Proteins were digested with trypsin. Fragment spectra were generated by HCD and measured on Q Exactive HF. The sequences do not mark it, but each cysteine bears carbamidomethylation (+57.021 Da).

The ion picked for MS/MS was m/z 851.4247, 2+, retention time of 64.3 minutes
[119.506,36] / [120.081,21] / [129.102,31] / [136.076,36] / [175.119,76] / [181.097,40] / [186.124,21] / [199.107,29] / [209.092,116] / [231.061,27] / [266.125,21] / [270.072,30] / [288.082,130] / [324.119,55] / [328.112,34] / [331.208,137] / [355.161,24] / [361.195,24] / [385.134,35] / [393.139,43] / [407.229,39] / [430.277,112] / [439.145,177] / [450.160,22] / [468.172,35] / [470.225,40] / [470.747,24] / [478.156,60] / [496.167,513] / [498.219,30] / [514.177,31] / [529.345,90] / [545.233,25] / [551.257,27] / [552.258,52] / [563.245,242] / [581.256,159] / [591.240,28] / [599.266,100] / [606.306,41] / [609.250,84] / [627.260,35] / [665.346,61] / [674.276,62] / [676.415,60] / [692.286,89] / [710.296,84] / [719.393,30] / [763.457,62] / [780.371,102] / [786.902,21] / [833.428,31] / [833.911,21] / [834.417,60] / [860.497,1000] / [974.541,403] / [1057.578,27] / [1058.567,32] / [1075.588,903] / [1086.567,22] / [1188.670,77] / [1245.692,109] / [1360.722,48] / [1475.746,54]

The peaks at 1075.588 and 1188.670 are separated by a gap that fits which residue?
The spacing of 113.082 matches leucine or isoleucine (L/I), whose residue mass is 113.084.

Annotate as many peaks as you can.
120.081: imm F | 175.119: y_1 | 199.107: a_2 | 209.092: b_2-H2O | 231.061: internal-DD | 288.082: internal-DDG | 324.119: b_3-H2O | 328.112: internal-PDD | 331.208: y_3 | 385.134: internal-PDDG | 430.277: y_4 | 439.145: b_4-H2O | 496.167: b_5-H2O | 498.219: internal-PDDGI | 514.177: b_5 | 529.345: y_5 | 599.266: a_6 | 609.250: b_6-H2O | 627.260: b_6 | 676.415: y_6 | 710.296: b_7-H2O | 786.902: y_15²⁺ | 860.497: y_8 | 974.541: y_9 | 1057.578: y_10-H2O | 1058.567: y_10-NH3 | 1075.588: y_10 | 1188.670: y_11 | 1245.692: y_12 | 1360.722: y_13 | 1475.746: y_14

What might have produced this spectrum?
EPDDGITNPSFVVGVR [99%]

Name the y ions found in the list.
y1, y3, y4, y5, y6, y8, y9, y10, y11, y12, y13, y14 and y15.

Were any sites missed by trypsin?
No missed sites.

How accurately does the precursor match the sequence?
Taking 851.4258 as the calculated m/z, the error equals -1.2 ppm.

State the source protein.
Uncharacterized protein (PBR_0101, D8E0Q1), residues 141 to 156.